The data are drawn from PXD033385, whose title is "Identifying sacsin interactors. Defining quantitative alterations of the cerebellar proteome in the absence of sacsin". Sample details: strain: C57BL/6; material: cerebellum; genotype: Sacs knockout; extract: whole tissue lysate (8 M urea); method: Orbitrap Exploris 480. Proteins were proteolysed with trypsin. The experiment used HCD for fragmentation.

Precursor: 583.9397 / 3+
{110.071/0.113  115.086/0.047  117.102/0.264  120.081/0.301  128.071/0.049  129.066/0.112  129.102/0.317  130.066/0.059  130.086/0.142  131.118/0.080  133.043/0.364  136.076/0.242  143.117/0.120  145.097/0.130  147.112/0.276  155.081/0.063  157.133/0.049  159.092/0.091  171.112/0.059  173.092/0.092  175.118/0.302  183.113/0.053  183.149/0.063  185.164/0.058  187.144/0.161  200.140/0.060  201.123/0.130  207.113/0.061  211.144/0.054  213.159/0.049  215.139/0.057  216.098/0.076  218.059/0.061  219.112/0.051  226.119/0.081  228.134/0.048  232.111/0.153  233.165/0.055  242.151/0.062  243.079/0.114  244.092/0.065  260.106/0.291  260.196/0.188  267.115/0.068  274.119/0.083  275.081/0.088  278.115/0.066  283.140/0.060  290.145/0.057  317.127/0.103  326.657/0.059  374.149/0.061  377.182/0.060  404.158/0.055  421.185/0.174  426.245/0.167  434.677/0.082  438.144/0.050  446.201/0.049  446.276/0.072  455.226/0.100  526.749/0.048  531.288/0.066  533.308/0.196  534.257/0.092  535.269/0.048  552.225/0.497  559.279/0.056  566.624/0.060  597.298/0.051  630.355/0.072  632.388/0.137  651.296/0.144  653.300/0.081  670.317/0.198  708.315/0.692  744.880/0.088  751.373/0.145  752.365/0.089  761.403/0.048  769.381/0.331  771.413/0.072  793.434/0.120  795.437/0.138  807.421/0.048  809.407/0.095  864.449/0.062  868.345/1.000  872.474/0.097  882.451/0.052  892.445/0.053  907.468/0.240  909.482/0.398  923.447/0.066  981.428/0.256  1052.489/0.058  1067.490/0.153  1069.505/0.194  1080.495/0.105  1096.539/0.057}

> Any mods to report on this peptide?
Yes, carbamidomethylation on C10.

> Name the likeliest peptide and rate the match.
TAGPQSQVLC(cam)GVMMDR, probability 0.99

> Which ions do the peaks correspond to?
133.043: Imm-C(cam), 145.097: a_2, 155.081: b_2-H2O, 173.092: b_2, 175.118: y_1, 226.119: AGP internal, 283.140: GPQ internal, 290.145: y_2, 317.127: C(cam)GV internal, 404.158: y_3-NH3, 421.185: y_3, 434.677: y_7^2, 455.226: b_5, 552.225: y_4, 651.296: y_5, 670.317: b_7, 708.315: y_6, 751.373: b_8-H2O, 769.381: b_8, 864.449: b_9-H2O, 868.345: y_7, 981.428: y_8, 1080.495: y_9
Probable second peptide in the scan: VC(cam)NYVSWIK (2+), giving 147.112: y_1, 260.106: b_2, 260.196: y_2, 374.149: b_3, 446.276: y_3, 533.308: y_4, 795.437: y_6, 909.482: y_7, 1069.505: y_8